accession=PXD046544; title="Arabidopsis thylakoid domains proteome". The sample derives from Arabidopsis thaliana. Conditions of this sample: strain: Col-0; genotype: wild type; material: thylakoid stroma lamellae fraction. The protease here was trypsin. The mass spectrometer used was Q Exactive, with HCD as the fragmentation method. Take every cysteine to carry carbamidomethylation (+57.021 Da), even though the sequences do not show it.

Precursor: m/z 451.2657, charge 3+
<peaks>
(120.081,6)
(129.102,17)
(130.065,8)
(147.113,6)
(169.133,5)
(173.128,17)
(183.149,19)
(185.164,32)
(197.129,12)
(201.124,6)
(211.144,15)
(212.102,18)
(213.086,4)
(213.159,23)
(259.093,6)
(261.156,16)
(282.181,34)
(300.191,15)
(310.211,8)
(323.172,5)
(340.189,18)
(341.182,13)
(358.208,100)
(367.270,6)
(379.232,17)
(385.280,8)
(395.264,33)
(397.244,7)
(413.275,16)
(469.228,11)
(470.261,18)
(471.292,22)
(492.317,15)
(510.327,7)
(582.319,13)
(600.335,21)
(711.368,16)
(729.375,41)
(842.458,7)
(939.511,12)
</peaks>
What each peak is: 129.102: y1-H2O; 147.113: y1; 173.128: int(IS-CO); 183.149: int(IP-CO); 185.164: a2; 201.124: int(IS); 211.144: int(IP); 212.102: int(PN); 213.159: b2; 259.093: int(EE); 261.156: y2; 282.181: b3-H2O; 300.191: b3; 341.182: y3-NH3; 358.208: y3; 385.280: a4; 395.264: b4-H2O; 413.275: b4; 469.228: int(PLEE); 470.261: y8(2+); 471.292: y4; 492.317: b5-H2O; 510.327: b5; 582.319: y5-H2O; 600.335: y5; 711.368: y6-H2O; 729.375: y6; 842.458: y7; 939.511: y8
Best hit: VISIPLEELPNK
Estimated probability: 0.99
Runners-up: none in contention
Modified residues: none
Elemental formula: C62H106N14O19
Theoretical neutral mass: 1350.7759 Da
Error: -0.4 ppm
Explained intensity: 86%
Bonds covered: 10 of 11
Neutral mass: 1350.775 Da
Residues the ladder does not order: V1-I2